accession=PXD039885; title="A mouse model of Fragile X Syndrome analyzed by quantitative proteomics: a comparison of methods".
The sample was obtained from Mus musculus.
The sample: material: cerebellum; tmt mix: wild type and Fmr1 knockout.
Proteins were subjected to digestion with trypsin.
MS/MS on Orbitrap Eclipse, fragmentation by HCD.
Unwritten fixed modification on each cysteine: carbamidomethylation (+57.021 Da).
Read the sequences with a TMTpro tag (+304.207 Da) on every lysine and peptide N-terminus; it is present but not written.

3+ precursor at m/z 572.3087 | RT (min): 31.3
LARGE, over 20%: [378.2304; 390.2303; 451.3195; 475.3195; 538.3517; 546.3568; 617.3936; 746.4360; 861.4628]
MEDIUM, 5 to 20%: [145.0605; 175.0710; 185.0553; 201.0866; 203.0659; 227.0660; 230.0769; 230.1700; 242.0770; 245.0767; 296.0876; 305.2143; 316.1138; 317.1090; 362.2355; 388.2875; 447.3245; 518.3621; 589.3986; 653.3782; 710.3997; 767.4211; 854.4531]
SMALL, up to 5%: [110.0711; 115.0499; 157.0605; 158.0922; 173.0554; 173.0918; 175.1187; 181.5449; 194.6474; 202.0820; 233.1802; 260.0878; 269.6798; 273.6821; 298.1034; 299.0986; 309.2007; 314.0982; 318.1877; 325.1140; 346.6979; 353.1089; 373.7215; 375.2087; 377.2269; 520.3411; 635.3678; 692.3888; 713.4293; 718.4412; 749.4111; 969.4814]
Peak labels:
451.3195 y1 +K
538.3517 y2 +S
269.6798 y2(2+)
653.3782 y3 +D
710.3997 y4 +G
767.4211 y5 +G
854.4531 y6 +S
969.4814 y7 +D
362.2355 b1 +G
475.3195 b2 +L
546.3568 b3 +A
617.3936 b4 +A
746.4360 b5 +E
861.4628 b6 +D
520.3411 y2-18
635.3678 y3-18
318.1877 y3-18(2+)
692.3888 y4-18
346.6979 y4-18(2+)
749.4111 y5-18
375.2087 y5-18(2+)
447.3245 a2
518.3621 a3
589.3986 a4
718.4412 a5
115.0499 int(GG)
145.0605 int(SG)
173.0554 int(GD)
173.0918 int(AE-28)
175.0710 int(DS-28)
185.0553 int(DS-18)
201.0866 int(AE)
202.0820 int(SGG)
203.0659 int(DS)
227.0660 int(ED-18)
230.0769 int(GGD)
242.0770 int(DSG-18)
245.0767 int(ED)
260.0878 int(DSG)
298.1034 int(AED-18)
316.1138 int(AED)
317.1090 int(DSGG)
305.2143 whole tag
Proposed peptides: {"GLAAEDSGGDSK": "confident, 99%"}
Calculated mass: 1713.9030 Da
Precursor mass error: +0.7 ppm
From protein: N-alpha-acetyltransferase 10 (Naa10, Q9QY36)
Position in protein: 199-210
Neutral mass: 1713.904 Da